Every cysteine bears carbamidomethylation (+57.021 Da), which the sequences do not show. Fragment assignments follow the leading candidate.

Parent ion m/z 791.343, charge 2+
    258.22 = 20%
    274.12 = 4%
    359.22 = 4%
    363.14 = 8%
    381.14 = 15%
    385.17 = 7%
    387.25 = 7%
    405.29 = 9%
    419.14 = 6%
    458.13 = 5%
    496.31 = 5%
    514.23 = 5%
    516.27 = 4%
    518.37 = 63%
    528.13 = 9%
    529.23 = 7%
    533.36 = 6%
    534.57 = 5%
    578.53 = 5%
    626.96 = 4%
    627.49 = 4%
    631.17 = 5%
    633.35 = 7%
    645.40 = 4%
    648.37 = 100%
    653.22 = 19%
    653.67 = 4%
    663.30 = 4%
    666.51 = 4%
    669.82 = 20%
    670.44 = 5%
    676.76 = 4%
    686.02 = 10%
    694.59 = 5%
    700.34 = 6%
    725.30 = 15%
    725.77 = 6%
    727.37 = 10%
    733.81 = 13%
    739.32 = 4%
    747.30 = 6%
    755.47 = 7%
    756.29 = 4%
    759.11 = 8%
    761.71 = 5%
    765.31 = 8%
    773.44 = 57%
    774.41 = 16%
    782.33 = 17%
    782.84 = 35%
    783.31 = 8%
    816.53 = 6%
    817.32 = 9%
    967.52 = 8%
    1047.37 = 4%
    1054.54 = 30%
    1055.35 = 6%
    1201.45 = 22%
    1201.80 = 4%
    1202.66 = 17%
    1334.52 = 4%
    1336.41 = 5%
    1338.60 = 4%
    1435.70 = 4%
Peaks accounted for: 363.14: b3-H2O, 381.14: b3, 516.27: y5-NH3, 528.13: b4, 533.36: y5, 669.82: y12++, 733.81: y13++, 747.30: y7-H2O, 765.31: y7, 782.33: parent-H2O++, 817.32: b7, 967.52: y9, 1054.54: y10, 1055.35: y10 13C, 1201.45: y11, 1336.41: b12, 1338.60: y12, 1435.70: b13
Ranking:
  DQHFSSDMTSEAVK [99%]
PTMs: none
Share of listed intensity explained: 26%
Backbone bonds with an ion: 9 of 13
Source protein: Aminopeptidase N (AB1Y20_008908, A0AB34K2L6)
Precursor neutral mass: 1580.671 Da
Stretches of unproven order: S6-D7, M8-T9, S10-A12

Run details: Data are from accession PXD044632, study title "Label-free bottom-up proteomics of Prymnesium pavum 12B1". Species: Prymnesium parvum. The sample: strain: 12B1; material: lyophilized cell pellet; extract: tryptic peptides (urea/SDS lysate). Proteins were digested with trypsin. Measured on Orbitrap Fusion (CID). Fragment masses are of low resolution, good to about 0.5 m/z.